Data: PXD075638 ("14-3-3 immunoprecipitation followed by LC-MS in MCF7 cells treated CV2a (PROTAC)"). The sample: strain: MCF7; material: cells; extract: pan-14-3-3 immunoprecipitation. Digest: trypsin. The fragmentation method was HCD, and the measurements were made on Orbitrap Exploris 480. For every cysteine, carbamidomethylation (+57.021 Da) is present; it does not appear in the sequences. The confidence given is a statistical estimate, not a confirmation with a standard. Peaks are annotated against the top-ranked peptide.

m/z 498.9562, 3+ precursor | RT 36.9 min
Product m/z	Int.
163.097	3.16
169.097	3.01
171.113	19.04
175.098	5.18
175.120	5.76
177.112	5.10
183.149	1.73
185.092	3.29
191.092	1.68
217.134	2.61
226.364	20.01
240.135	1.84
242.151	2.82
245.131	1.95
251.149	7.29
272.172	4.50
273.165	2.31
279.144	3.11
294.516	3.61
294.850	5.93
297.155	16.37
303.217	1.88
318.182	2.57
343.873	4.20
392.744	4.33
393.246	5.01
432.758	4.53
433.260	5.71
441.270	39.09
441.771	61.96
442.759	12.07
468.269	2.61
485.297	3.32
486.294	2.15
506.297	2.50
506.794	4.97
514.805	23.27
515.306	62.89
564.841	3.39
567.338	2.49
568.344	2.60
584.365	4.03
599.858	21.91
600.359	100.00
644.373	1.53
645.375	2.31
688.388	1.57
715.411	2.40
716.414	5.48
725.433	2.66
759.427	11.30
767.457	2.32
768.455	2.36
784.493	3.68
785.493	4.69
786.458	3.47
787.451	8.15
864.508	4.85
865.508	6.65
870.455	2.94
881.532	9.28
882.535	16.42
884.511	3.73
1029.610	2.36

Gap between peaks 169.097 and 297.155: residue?
They sit 128.058 apart, and that matches glutamine (Q) (residue mass 128.059).

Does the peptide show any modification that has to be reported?
The answer is no.

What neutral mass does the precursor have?
From (m/z − 1.00728) × 3 we get 1493.847 Da.

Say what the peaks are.
441.27 → y8++
514.81 → y9++
599.86 → y11++
297.16 → b3
881.53 → y8
175.12 → y1
864.51 → y8-NH3
432.76 → y8-NH3++
272.17 → y2
392.74 → y7++
584.37 → y5
485.30 → y4
279.14 → b3-H2O
169.10 → b2
468.27 → y4-NH3
318.18 → internal AVF
506.30 → y9-NH3++
567.34 → y5-NH3
767.46 → y7-NH3

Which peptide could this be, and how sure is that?
#1 APQAVFPSIVGRPR | secure